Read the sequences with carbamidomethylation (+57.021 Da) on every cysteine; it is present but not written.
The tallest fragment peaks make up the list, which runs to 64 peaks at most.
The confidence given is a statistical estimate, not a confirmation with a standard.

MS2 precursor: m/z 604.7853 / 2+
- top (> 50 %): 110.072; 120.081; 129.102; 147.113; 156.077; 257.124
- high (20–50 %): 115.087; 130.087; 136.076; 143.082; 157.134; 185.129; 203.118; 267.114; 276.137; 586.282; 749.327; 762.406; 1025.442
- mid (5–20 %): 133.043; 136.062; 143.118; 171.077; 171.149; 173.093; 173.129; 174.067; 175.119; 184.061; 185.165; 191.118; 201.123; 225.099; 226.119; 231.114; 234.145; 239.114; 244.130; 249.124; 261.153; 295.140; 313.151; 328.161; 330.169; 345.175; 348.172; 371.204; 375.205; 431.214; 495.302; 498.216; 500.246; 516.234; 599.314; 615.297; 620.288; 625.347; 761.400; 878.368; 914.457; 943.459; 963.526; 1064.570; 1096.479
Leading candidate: M[Oxidation]FSDIVEHSK
ID confidence: 99%
PTMs: oxidation on M1
Elemental formula: C52H81N13O18S
Bond coverage: 6 of 9
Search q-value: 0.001
Protein's organism: Spodoptera frugiperda
Neutral mass: 1207.556 Da
Peak annotations: 147.113 is y1, 234.145 is y2, 371.204 is y3, 500.246 is y4, 599.314 is y5, 914.457 is y8, 129.102 is y1-H2O, 130.087 is y1-NH3, 231.114 is b2-CH4SO, 267.114 is a2, 110.072 is H immonium, 120.081 is F immonium

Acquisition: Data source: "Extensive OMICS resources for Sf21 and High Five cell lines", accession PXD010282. Species in the dataset: Spodoptera frugiperda and Trichoplusia ni. Conditions of this sample: strain: Sf21; material: cells; extract: tryptic peptides, high pH reversed-phase prefractionated; method: MaxQuant Andromeda peak list, HCD FTMS. The enzyme used for digestion was trypsin. Where isotope peaks gave a fragment's charge, it was converted to its singly charged m/z.